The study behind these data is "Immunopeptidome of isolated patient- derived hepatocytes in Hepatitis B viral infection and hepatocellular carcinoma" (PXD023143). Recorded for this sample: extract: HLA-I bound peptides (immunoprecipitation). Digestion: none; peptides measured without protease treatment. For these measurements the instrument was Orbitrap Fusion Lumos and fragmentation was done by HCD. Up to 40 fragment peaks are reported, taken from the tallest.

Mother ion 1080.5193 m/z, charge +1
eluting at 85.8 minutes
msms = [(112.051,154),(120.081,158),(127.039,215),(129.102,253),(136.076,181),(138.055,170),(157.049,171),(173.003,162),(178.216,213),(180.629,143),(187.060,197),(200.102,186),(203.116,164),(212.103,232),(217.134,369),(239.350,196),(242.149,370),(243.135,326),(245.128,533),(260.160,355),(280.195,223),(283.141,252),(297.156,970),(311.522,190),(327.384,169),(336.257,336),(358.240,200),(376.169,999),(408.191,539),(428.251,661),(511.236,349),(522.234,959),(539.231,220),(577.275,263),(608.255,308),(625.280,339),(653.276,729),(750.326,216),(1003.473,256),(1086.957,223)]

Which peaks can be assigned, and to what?
260.160 y2; 428.251 y4; 376.169 b3; 539.231 b4; 653.276 b5; 750.326 b6; 242.149 y2-H2O; 511.236 a4; 625.280 a5; 283.141 internal NPA; 297.156 internal PAQ; 408.191 internal PFY; 522.234 internal PFYN; 120.081 imm(F); 136.076 imm(Y)

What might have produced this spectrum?
- MPFYNPAQL: 99%

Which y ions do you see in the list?
y2 and y4.

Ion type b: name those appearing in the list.
b3, b4, b5 and b6.